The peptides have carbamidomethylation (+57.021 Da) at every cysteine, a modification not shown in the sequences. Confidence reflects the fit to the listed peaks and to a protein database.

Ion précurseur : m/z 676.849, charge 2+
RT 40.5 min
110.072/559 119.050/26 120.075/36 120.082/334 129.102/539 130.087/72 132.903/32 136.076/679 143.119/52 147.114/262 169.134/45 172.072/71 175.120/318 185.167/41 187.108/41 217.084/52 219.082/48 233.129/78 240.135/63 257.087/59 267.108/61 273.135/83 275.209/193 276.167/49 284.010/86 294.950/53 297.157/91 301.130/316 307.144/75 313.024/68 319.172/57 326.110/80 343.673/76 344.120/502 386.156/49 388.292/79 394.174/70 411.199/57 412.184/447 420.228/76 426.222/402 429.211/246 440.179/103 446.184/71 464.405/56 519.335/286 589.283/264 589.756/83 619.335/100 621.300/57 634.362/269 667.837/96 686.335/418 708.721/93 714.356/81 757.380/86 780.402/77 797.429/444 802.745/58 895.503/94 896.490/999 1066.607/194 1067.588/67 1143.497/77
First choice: DGNGIVYN(deam)MLKK, 0.99
Matched intensity: 47%
Bond coverage: 10 of 11
Organism: Homo sapiens
Precursor neutral mass: 1351.683 Da
Residues whose order the peaks leave open: G2-N3
Labelled peaks: [(147.11, "y1+"), (275.21, "y2+"), (388.29, "y3+"), (519.34, "y4+"), (634.36, "y5+"), (797.43, "y6+"), (896.49, "y7+"), (1066.61, "y9+"), (619.34, "y11++"), (344.12, "b4+"), (129.10, "y1-H2O+"), (130.09, "y1-NH3+"), (780.40, "y6-NH3+"), (326.11, "b4-H2O+"), (440.18, "b5-NH3+"), (667.84, "precursor-H2O++"), (172.07, "internal-GN"), (136.08, "Imm-Y")]

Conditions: Sample origin: Homo sapiens. For digestion, trypsin was used. The experiment used HCD for fragmentation.